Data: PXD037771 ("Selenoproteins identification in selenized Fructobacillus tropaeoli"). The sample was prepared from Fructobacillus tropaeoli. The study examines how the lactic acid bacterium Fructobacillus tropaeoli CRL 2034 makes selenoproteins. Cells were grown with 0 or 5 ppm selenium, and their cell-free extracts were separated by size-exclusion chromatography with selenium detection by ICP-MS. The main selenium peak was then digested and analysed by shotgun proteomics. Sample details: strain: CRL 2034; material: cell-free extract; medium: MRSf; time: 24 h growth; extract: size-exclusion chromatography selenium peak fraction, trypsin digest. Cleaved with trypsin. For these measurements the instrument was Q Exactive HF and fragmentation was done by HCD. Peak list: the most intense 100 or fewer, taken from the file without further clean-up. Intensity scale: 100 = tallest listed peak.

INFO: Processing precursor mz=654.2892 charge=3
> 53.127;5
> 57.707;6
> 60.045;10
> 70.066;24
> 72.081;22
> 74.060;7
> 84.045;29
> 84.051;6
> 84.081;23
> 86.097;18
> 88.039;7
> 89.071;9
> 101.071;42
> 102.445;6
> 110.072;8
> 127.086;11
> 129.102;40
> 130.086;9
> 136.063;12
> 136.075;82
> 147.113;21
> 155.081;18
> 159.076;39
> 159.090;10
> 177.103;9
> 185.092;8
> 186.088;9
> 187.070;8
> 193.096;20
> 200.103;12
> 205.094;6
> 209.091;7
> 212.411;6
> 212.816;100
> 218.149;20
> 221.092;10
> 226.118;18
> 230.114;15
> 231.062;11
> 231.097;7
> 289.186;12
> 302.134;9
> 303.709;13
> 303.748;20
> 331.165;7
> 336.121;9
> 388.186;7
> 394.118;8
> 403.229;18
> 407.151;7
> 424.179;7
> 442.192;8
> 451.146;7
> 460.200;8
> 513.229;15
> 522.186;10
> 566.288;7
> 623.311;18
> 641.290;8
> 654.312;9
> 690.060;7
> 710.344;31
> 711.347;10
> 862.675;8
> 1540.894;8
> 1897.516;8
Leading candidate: TGATEAAGYDDAQSGYNAAK [almost certain]
Elemental formula: C81H121N23O34
Precursor mass error: +0.6 ppm
Bonds covered: 11 of 19
Protein's organism: Fructobacillus tropaeoli
Annotation: imm(S) (60.05), y1++ (74.06), imm(E-H2O) (84.05), imm(K-NH3) (84.08), imm(D) (88.04), imm(Q) (101.07), y1-H2O (129.10), y1-NH3 (130.09), imm(Y) (136.08), y1 (147.11), b2 (159.08), int AAG (200.10), y2 (218.15), b3 (230.11), y3 (289.19), int ATE (302.13), b4 (331.17), int GYD (336.12), y4 (403.23), b5-H2O (442.19), int GYDD (451.15), b5 (460.20), b6-H2O (513.23), y5 (566.29), y6 (623.31), b8-H2O (641.29), y7 (710.34), y7 isotope (711.35)